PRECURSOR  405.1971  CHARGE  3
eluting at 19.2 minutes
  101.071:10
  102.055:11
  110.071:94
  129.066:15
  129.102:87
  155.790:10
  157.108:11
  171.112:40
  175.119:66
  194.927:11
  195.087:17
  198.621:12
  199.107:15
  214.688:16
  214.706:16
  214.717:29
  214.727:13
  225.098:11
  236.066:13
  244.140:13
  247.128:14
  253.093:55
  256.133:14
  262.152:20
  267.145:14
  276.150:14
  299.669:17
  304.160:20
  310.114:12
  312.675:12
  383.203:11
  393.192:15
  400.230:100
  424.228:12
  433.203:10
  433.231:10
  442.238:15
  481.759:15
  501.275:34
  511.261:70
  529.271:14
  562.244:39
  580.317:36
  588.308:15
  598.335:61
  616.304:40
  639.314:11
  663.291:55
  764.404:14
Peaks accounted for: y1+ +R = 175.119; y2+ +E = 304.160; y3+ +E = 433.203; y4+ +E = 562.244; y5+ +T = 663.291; b2+ +HG = 195.087; b3+ +D = 310.114; b5++ +KL = 276.150; y1-H2O+ = 157.108; b5-H2O++ = 267.145; imm E = 102.055; imm H = 110.071
Top hit: HGDKLTEEER
Match probability: 0.99
PTMs: none
Theoretical neutral mass: 1212.5735 Da
Protein: Dystonin (Dst, Q91ZU6)
Location: 1501-1510
Measured neutral mass: 1212.569 Da
Residues the ladder does not order: H1-G2, K4-L5
Probable second peptide in the scan: RSPTSSPTPQR [z=3] - b2+ = 244.140; y3+ = 400.230; b4+ = 442.238; y4+ = 501.275; b5+ = 529.271; b6+ = 616.304

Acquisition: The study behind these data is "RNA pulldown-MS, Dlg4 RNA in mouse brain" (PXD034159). The analysed material came from Mus musculus. Sample conditions: material: brain lysate; extract: RNA pulldown eluate (biotin elution). The digesting enzyme was trypsin. The instrument used was Q Exactive HF.